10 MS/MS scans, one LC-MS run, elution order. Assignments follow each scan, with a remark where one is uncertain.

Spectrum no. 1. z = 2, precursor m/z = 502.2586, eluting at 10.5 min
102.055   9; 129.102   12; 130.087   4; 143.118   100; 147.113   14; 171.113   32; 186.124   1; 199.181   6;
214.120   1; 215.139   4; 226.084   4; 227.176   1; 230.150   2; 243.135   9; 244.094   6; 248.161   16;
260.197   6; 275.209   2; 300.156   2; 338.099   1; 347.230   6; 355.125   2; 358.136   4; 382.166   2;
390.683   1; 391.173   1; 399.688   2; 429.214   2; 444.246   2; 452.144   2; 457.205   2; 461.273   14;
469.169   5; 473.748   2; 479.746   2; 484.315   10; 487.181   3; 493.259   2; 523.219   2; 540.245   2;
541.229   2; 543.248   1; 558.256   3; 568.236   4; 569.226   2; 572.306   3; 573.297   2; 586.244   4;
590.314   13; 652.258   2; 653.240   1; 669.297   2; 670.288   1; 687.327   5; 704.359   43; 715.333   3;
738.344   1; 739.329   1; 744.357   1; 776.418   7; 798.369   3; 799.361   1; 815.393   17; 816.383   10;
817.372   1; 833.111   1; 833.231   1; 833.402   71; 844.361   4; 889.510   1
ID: GLENENVTK [confident]
Mods: none
Theoretical neutral mass: 1002.4982 Da
Protein: CBS domain-containing protein (MMP0052, Q6M165)
Species: Methanococcus maripaludis
Peak annotations: 147.11: y1, 248.16: y2, 347.23: y3, 461.27: y4, 590.31: y5, 704.36: y6, 833.40: y7, 473.75: y8^2+, 171.11: b2, 300.16: b3, 543.25: b5, 129.10: y1-H2O, 130.09: y1-NH3, 230.15: y2-H2O, 444.25: y4-NH3, 572.31: y5-H2O, 687.33: y6-NH3, 815.39: y7-H2O, 816.38: y7-NH3, 738.34: b7-H2O, 739.33: b7-NH3, 143.12: a2, 186.12: int(NV-CO), 214.12: int(NV), 215.14: int(LE-CO), 226.08: int(EN-H2O), 243.14: int(LE), 244.09: int(EN), 358.14: int(NEN), 457.21: int(NENV), 487.18: int(ENEN), 102.06: E immonium

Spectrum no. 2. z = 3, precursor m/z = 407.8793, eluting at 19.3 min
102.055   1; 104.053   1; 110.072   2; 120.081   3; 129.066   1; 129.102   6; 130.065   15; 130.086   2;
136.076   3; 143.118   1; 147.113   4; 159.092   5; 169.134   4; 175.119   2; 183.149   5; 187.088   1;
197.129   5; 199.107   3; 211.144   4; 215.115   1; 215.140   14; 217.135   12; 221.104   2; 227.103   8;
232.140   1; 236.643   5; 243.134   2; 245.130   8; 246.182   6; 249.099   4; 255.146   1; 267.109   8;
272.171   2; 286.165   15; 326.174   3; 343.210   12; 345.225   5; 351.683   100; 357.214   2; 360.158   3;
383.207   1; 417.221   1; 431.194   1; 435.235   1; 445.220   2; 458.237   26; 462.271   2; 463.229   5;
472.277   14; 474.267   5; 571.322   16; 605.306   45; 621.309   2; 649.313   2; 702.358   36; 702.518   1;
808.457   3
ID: EHPVWTPEVK [fairly confident]
Mods: none
Theoretical neutral mass: 1220.6190 Da
Protein: Archaeal glutamate synthase [NADPH] (gltB, Q6M137)
Species: Methanococcus maripaludis
Peak annotations: 147.11: y1, 246.18: y2, 472.28: y4, 236.64: y4^2+, 267.11: b2, 463.23: b4, 649.31: b5, 129.10: y1-H2O, 130.09: y1-NH3, 357.21: y3-H2O, 249.10: b2-H2O, 445.22: b4-H2O, 102.06: a1, 435.24: a4, 110.07: H immonium, 159.09: W immonium
Likely also present: IPFDAPR (2+), giving 175.12: y1, 211.14: b2, 272.17: y2, 343.21: y3, 458.24: y4, 605.31: y5, 702.36: y6

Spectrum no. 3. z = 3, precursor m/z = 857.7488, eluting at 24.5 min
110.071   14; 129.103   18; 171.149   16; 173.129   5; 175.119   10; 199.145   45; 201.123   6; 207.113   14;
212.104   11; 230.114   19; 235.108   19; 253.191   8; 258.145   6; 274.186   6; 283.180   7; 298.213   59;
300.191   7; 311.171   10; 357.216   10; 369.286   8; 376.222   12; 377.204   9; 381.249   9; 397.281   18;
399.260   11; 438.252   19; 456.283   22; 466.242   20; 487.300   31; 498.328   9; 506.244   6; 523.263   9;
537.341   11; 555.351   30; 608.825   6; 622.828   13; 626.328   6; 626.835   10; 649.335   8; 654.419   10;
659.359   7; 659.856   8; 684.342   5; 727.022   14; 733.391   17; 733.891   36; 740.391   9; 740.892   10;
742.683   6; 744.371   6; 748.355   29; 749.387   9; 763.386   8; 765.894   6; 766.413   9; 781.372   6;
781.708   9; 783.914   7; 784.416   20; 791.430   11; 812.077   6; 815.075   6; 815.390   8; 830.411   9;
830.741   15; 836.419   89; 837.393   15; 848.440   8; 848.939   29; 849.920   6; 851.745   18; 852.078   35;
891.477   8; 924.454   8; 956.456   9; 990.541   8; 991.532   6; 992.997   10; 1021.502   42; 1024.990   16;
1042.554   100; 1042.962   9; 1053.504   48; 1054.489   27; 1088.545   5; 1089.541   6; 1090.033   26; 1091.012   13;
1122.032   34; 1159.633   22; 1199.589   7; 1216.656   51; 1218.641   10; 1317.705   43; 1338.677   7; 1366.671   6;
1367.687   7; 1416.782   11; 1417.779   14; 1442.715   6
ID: GATVHGHSLRLDENGMM(+15.99)FDALQR [tentative]; alternatively GATVHGHSLRLDENGM(+15.99)MFDALQR [tentative]
Positional isomers that this scan does not fully resolve.
Protein: Methyl-coenzyme M reductase subunit gamma (mcrG, Q6LWZ6)
Species: Methanococcus maripaludis
Peak annotations under the best match: 175.12: y1, 487.30: y4, 749.39: y6, 956.46: y16^2+, 1024.99: y17^2+, 1053.50: y18^2+, 1122.03: y19^2+, 781.37: y20^3+, 230.11: b3, 466.24: b5, 523.26: b6, 622.83: b12^2+, 744.37: b14^2+, 1042.96: b19^2+, 924.45: y16-CH4SO^2+, 1021.50: y18-CH4SO^2+, 1090.03: y19-CH4SO^2+, 212.10: b3-H2O, 311.17: b4-H2O, 851.75: p-H2O^3+, 852.08: p-NH3^3+, 110.07: H immonium, 781.71: y20^3+ isotope

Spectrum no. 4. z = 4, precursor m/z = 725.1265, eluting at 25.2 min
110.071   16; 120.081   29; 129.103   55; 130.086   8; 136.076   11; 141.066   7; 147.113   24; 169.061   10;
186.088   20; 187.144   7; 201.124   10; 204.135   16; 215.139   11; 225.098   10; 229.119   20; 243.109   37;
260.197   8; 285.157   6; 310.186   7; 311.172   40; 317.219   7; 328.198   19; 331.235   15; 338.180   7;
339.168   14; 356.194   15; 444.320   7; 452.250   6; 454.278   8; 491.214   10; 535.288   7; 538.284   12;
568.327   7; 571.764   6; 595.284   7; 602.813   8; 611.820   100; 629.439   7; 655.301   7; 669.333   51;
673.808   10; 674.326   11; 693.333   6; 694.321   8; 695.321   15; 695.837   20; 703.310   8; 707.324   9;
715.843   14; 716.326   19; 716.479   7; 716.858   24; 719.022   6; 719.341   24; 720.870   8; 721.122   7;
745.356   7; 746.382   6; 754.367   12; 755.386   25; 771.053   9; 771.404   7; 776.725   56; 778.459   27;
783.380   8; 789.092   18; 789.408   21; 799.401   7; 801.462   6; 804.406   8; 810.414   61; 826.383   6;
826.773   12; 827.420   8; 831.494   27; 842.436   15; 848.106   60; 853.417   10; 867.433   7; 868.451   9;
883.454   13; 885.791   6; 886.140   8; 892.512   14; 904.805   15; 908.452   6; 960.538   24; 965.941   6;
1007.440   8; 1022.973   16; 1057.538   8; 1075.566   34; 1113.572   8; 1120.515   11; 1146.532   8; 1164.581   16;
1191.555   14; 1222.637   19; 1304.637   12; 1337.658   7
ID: ANGLITPFRPM(+15.99)SMEATSGKNPINHIGK [leaning]; alternatively ANGLITPFRPMSM(+15.99)EATSGKNPINHIGK [doubtful]
Positional isomers that this scan does not fully resolve.
Protein: S-adenosylmethionine synthase (mat, P0CW63)
Species: Methanococcus maripaludis
Peak annotations under the best match: 147.11: y1, 204.14: y2, 317.22: y3, 454.28: y4, 568.33: y5, 778.46: y7, 842.44: y16^2+, 1164.58: y21^2+, 776.73: y21^3+, 810.41: y22^3+, 848.11: y23^3+, 885.79: y24^3+, 904.81: y25^3+, 186.09: b2, 243.11: b3, 356.19: b4, 716.86: b13^2+, 669.33: b19^3+, 129.10: y1-H2O, 130.09: y1-NH3, 169.06: b2-NH3, 225.10: b3-H2O, 338.18: b4-H2O, 339.17: b4-NH3, 452.25: b5-NH3, 328.20: a4, 720.87: p-NH3^4+, 285.16: int(NGL), 110.07: H immonium, 120.08: F immonium, 721.12: p-NH3^4+ isotope
Likely also present: LDFDEDSGKIALK (2+), giving 229.12: b2, 260.20: y2, 331.24: y3, 444.32: y4, 491.21: b4, 629.44: y6, 831.49: y8, 960.54: y9, 1007.44: b9, 1075.57: y10, 1120.52: b10, 1191.56: b11, 1222.64: y11, 1304.64: b12, 1337.66: y12

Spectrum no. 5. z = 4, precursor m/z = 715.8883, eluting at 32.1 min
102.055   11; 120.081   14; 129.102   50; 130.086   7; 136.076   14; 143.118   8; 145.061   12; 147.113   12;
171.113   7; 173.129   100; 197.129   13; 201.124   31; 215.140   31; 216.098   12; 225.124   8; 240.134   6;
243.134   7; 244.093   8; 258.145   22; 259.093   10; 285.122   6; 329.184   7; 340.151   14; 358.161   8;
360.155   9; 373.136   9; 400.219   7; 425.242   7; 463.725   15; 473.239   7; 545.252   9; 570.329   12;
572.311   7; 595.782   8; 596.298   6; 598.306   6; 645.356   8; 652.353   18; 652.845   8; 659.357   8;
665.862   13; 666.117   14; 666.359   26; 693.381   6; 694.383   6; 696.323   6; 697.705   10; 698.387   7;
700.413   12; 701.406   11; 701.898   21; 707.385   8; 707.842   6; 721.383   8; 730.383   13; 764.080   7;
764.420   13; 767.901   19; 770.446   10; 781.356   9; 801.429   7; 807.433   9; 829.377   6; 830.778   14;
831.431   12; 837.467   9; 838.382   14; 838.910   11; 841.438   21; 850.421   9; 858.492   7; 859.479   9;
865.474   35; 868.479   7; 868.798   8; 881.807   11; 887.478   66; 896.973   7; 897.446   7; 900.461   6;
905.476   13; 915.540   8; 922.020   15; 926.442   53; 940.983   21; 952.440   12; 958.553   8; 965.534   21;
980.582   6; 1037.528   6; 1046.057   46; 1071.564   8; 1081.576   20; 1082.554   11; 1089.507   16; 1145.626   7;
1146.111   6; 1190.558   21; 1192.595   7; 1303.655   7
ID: SIGLAEKAPIAQFSQKDMDELRTLAK [doubtful]; alternatively SIGLAEKAPIAQFSQKDMDEIRTIAK [doubtful]; alternatively SIGLAEKAPIAQFSQKDMDEIRTLAK [doubtful]
These differ only by I and L, which have the same mass.
Peak annotations under the best match: 147.11: y1, 596.30: y10^2+, 767.90: y13^2+, 841.44: y14^2+, 905.48: y15^2+, 940.98: y16^2+, 1046.06: y18^2+, 697.71: y18^3+, 1081.58: y19^2+, 721.38: y19^3+, 1145.63: y20^2+, 764.08: y20^3+, 830.78: y22^3+, 868.48: y23^3+, 887.48: y24^3+, 665.86: y24^4+, 201.12: b2, 258.15: b3, 770.45: b8, 980.58: b10, 707.39: b14^2+, 881.81: b24^3+, 129.10: y1-H2O, 130.09: y1-NH3, 1037.53: y18-NH3^2+, 240.13: b3-H2O, 425.24: b9-H2O^2+, 698.39: b14-H2O^2+, 173.13: a2, 329.18: int(AEK), 400.22: int(AEKA), 102.06: E immonium, 120.08: F immonium, 666.12: y24^4+ isotope, 764.42: y20^3+ isotope
Likely also present: ELDLNEEITYPIHDMGEK (3+), giving 243.13: b2, 358.16: b3, 926.44: y8, 1089.51: y9, 1190.56: y10

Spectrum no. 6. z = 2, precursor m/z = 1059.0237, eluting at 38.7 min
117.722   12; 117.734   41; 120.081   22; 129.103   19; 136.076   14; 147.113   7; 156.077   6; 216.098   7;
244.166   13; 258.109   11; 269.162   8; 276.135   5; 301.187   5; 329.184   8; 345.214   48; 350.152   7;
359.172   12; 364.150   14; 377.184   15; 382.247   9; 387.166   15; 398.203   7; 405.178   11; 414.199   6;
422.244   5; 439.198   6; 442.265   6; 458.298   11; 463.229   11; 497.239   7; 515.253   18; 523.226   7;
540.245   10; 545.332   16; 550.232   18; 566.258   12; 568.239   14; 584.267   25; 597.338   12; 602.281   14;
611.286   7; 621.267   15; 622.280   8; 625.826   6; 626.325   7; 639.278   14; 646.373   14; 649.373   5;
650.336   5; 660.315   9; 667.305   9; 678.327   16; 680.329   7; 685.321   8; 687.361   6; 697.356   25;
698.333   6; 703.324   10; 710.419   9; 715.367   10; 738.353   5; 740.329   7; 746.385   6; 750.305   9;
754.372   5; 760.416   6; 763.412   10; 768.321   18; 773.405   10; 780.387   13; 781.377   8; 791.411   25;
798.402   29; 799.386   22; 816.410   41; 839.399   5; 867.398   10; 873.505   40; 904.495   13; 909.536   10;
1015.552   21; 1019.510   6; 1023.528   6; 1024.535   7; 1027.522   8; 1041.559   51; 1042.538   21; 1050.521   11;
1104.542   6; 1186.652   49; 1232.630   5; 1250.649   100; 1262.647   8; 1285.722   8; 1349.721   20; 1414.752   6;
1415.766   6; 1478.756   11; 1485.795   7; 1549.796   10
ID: EAGFYAEVPEDLFNLM(+15.99)KK [confident]
Mods: oxidation on M16
Theoretical neutral mass: 2116.0187 Da
Protein: Small ribosomal subunit protein uS15 (rps15, Q6LWX5)
Species: Methanococcus maripaludis
Peak annotations: 147.11: y1, 422.24: y3, 649.37: y5, 1250.65: y10, 625.83: y10^2+, 1349.72: y11, 1478.76: y12, 1549.80: y13, 258.11: b3, 405.18: b4, 568.24: b5, 639.28: b6, 768.32: b7, 867.40: b8, 129.10: y1-H2O, 1186.65: y10-CH4SO, 1232.63: y10-H2O, 1285.72: y11-CH4SO, 1414.75: y12-CH4SO, 1485.80: y13-CH4SO, 387.17: b4-H2O, 550.23: b5-H2O, 621.27: b6-H2O, 750.31: b7-H2O, 377.18: a4, 540.25: a5, 611.29: a6, 740.33: a7, 839.40: a8, 276.14: int(AGF), 364.15: int(YAE), 439.20: int(AGFY), 602.28: int(PEDLF), 120.08: F immonium, 136.08: Y immonium, 626.33: y10^2+ isotope, 1415.77: y12-CH4SO isotope

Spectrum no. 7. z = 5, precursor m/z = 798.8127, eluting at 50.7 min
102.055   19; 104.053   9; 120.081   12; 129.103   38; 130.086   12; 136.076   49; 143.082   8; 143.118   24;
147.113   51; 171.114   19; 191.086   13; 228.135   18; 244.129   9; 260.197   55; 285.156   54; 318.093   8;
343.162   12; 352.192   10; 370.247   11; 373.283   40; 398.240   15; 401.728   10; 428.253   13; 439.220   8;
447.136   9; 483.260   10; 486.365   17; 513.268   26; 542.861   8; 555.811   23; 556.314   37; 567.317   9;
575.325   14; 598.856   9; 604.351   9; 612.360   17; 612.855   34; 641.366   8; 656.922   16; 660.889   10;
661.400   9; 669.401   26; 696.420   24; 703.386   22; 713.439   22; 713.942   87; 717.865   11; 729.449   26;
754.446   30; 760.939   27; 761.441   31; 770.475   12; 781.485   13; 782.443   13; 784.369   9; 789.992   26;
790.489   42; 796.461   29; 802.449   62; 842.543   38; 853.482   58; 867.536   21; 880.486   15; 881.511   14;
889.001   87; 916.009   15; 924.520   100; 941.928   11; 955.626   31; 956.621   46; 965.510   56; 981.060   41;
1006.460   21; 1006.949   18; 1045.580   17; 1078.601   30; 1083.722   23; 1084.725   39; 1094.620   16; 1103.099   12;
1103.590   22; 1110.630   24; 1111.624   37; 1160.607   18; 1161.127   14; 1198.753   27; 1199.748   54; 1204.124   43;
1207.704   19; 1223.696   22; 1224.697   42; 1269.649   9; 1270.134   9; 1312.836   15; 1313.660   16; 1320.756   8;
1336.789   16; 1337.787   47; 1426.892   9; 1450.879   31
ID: DKALFQVYIGTESMSDDELAANAEAILNVVSKKYEK [confident]
Mods: none
Theoretical neutral mass: 3988.9980 Da
Protein: Large ribosomal subunit protein uL1 (rpl1, Q6M0L0)
Species: Methanococcus maripaludis
Peak annotations: 147.11: y1, 439.22: y3, 567.32: y4, 782.44: y6, 881.51: y7, 1094.62: y9, 1207.70: y10, 604.35: y10^2+, 696.42: y12^2+, 760.94: y13^2+, 796.46: y14^2+, 853.48: y15^2+, 889.00: y16^2+, 924.52: y17^2+, 981.06: y18^2+, 1045.58: y19^2+, 1103.10: y20^2+, 1160.61: y21^2+, 1204.12: y22^2+, 1269.65: y23^2+, 244.13: b2, 428.25: b4, 575.33: b5, 703.39: b6, 352.19: b6^2+, 802.45: b7, 401.73: b7^2+, 965.51: b8, 483.26: b8^2+, 1078.60: b9, 129.10: y1-H2O, 130.09: y1-NH3, 880.49: y16-NH3^2+, 916.01: y17-NH3^2+, 717.87: b13-H2O^2+, 941.93: b17-H2O^2+, 1006.46: b18-H2O^2+, 1006.95: b18-NH3^2+, 143.08: int(AA), 228.14: int(QV), 318.09: int(SDD), 447.14: int(SDDE), 102.06: E immonium, 104.05: M immonium, 120.08: F immonium, 136.08: Y immonium, 761.44: y13^2+ isotope
Likely also present: GINLDKLINEILLK (2+), giving 171.11: b2, 260.20: y2, 285.16: b3, 373.28: y3, 398.24: b4, 486.37: y4, 513.27: b5, 641.37: b6, 729.45: y6, 754.45: b7, 842.54: y7, 867.54: b8, 955.63: y8, 1083.72: y9, 1223.70: b11, 1336.79: b12

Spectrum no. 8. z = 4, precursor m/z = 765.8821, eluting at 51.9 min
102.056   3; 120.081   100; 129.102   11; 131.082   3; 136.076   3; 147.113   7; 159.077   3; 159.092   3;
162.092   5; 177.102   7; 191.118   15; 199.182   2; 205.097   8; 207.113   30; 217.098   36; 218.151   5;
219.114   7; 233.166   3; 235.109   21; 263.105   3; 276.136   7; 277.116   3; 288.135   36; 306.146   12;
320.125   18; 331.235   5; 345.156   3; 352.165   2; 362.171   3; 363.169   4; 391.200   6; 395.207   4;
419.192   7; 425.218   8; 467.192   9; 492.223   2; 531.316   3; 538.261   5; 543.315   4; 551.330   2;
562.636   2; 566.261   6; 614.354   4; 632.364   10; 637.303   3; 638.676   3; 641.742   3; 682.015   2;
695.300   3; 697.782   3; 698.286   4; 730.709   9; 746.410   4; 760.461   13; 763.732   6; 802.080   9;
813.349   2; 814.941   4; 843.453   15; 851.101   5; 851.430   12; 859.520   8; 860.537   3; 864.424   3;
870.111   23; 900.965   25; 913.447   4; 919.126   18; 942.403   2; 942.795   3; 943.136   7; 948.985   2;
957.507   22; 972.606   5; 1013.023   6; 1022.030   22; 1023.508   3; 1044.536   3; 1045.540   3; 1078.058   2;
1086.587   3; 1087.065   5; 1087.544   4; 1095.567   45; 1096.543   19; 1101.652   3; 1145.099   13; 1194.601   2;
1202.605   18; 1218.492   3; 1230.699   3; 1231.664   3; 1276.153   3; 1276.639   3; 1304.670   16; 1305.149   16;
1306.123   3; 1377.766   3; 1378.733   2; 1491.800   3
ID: FSAFGFDVFEIDGHNFEEIVKTAELAK [confident]
Mods: none
Theoretical neutral mass: 3059.4917 Da
Protein: Transketolase, N terminal half (MMP1115, Q6LY76)
Species: Methanococcus maripaludis
Peak annotations: 147.11: y1, 218.15: y2, 331.24: y3, 531.32: y5, 632.36: y6, 760.46: y7, 859.52: y8, 972.61: y9, 1101.65: y10, 551.33: y10^2+, 1230.70: y11, 1377.77: y12, 1491.80: y13, 746.41: y13^2+, 814.94: y14^2+, 843.45: y15^2+, 562.64: y15^3+, 900.97: y16^2+, 957.51: y17^2+, 638.68: y17^3+, 1022.03: y18^2+, 1095.57: y19^2+, 730.71: y19^3+, 1145.10: y20^2+, 763.73: y20^3+, 1202.61: y21^2+, 802.08: y21^3+, 1276.15: y22^2+, 851.10: y22^3+, 1304.67: y23^2+, 870.11: y23^3+, 919.13: y24^3+, 942.80: y25^3+, 235.11: b2, 306.15: b3, 129.10: y1-H2O, 614.35: y6-H2O, 948.99: y17-NH3^2+, 1013.02: y18-H2O^2+, 217.10: b2-H2O, 288.14: b3-H2O, 492.22: b5-H2O, 207.11: a2, 131.08: int(SA-CO), 159.08: int(SA), 177.10: int(FG-CO), 191.12: int(AF-CO), 205.10: int(FG), 219.11: int(AF), 263.11: int(FD), 276.14: int(AFG), 320.13: int(GFD), 352.17: int(FGF), 362.17: int(FDV), 363.17: int(SAFG), 419.19: int(GFDV), 467.19: int(FGFD), 102.06: E immonium, 120.08: F immonium, 851.43: y22^3+ isotope, 943.14: y25^3+ isotope

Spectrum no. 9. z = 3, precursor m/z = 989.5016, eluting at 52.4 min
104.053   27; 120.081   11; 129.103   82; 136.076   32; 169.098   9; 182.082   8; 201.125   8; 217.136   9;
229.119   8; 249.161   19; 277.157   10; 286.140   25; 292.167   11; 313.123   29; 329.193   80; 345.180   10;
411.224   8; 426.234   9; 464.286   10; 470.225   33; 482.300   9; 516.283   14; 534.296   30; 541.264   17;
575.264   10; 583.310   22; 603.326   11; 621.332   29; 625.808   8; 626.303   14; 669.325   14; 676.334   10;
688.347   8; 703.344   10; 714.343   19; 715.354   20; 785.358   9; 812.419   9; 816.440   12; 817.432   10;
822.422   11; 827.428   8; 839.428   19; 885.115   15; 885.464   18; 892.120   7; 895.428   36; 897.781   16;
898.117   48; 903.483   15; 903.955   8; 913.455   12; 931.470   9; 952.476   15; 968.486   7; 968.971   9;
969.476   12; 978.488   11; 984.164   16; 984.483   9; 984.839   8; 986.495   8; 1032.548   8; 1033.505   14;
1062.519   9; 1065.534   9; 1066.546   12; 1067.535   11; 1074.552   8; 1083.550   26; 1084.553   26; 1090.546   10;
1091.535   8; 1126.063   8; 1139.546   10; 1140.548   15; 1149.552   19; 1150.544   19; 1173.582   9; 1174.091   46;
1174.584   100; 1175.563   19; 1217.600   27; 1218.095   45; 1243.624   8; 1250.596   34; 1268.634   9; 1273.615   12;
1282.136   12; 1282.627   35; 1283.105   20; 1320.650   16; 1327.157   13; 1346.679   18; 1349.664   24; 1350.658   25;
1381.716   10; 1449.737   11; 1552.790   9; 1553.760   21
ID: LYKESPALEMGADLVVTSMDKLMDGPR [confident]
Mods: none
Theoretical neutral mass: 2965.4599 Da
Protein: UPF0425 pyridoxal phosphate-dependent protein MMP0002 (MMP0002, Q6M1B4)
Species: Methanococcus maripaludis
Peak annotations: 329.19: y3, 575.26: y5, 688.35: y6, 816.44: y7, 931.47: y8, 1062.52: y9, 1149.55: y10, 1250.60: y11, 625.81: y11^2+, 1349.66: y12, 968.49: y18^2+, 1173.58: y22^2+, 277.16: b2, 534.30: b4, 621.33: b5, 516.28: b9^2+, 703.34: b13^2+, 913.46: y8-H2O, 603.33: b5-H2O, 885.46: b8-NH3, 1273.62: b12-NH3, 1067.54: b20-NH3^2+, 249.16: a2, 345.18: int(KES), 411.22: int(PALE), 104.05: M immonium, 136.08: Y immonium, 1350.66: y12 isotope

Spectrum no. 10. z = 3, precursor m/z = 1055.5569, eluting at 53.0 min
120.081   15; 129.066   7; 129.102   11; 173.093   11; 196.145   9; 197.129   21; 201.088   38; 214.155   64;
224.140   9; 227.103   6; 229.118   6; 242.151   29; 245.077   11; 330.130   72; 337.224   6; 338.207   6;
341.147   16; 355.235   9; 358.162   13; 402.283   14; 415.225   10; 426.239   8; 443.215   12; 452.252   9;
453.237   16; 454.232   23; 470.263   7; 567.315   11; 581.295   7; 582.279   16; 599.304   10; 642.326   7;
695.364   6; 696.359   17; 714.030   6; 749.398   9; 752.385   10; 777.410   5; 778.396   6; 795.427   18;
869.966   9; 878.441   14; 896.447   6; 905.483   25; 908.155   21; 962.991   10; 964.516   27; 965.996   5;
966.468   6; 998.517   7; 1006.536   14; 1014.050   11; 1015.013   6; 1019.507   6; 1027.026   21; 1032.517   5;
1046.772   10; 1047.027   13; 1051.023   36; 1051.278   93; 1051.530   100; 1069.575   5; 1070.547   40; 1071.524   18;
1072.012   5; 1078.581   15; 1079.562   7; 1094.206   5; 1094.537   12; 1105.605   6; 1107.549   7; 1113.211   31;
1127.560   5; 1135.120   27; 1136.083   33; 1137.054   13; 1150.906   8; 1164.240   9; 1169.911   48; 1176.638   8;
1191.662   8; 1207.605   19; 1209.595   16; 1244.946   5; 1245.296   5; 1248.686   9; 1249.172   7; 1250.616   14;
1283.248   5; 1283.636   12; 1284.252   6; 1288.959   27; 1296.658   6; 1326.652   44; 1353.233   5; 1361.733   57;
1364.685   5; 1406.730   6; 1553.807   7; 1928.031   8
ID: AEEIPENIIEVPEEVSEAAEKVEEKLKI [fairly confident]
Mods: none
Theoretical neutral mass: 3163.6388 Da
Protein: Uncharacterized protein (MMP0373, Q6M098)
Species: Methanococcus maripaludis
Peak annotations: 1928.03: y17, 964.52: y17^2+, 1014.05: y18^2+, 1078.58: y19^2+, 1135.12: y20^2+, 1191.66: y21^2+, 1248.69: y22^2+, 1361.73: y24^2+, 201.09: b2, 330.13: b3, 443.22: b4, 896.45: b8, 1069.58: y19-H2O^2+, 1353.23: y24-NH3^2+, 878.44: b8-H2O, 173.09: a2, 341.15: int(PEN), 358.16: int(EEV), 454.23: int(IPEN), 470.26: int(ENII), 567.32: int(PENII), 696.36: int(PENIIE)

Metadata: Species in the dataset: Nitratidesulfovibrio vulgaris str. Hildenborough and Methanococcus maripaludis S2. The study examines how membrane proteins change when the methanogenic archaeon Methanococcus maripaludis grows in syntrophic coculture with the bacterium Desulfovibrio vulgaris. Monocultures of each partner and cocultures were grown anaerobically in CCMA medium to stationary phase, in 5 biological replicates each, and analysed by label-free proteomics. Recorded for this sample: treatment: monoculture; material: whole cells; medium: CCMA medium, anaerobic, 37 °C; time: stationary phase. Proteins were cut into peptides with trypsin. These are HCD spectra acquired on Orbitrap Exploris 480.